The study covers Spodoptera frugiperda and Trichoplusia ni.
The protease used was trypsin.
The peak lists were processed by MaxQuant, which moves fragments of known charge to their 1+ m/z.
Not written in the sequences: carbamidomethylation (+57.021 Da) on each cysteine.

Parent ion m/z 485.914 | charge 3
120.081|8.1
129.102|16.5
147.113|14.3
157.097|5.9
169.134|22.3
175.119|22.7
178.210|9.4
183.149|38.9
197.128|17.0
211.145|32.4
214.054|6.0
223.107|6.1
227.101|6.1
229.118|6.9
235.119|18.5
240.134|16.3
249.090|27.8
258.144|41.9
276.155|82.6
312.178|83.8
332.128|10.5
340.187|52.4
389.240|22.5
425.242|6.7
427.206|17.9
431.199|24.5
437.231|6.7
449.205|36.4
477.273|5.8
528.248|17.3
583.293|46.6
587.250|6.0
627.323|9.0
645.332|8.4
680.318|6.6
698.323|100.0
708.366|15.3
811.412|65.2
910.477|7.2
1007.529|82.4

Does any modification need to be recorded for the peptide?
Yes, report oxidation on M2.

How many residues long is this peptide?
13 residues long.

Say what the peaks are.
y6 698.323, y2 312.178, y9 1007.529, y7 811.412, y5 583.293, b4 449.205, b2 249.090, b4-H2O 431.199, y1 175.119, internal VP-CO 169.134, y3 427.206, b5-H2O 528.248, internal VP 197.128, internal GV-CO 129.102, b3-H2O 332.128, b6-H2O 627.323, b6 645.332, y8 910.477, internal ID 229.118, internal PVID 425.242, y6-H2O 680.318, internal GV 157.097

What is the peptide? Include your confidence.
- TM[Oxidation]TVPVIDGVDHR [almost certain]

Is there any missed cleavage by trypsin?
It has none.

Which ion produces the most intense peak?
m/z 698.323: y6, the last 6 residues (DGVDHR), charge 1+.

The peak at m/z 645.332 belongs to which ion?
The peak at m/z 645.332 belongs to b6, i.e. the first 6 residues (TMTVPV), charge 1+.

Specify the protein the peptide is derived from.
Polypeptide N-acetylgalactosaminyltransferase (LOC113497274, A0A7E5VWR5, Trichoplusia ni), residues 255 to 267.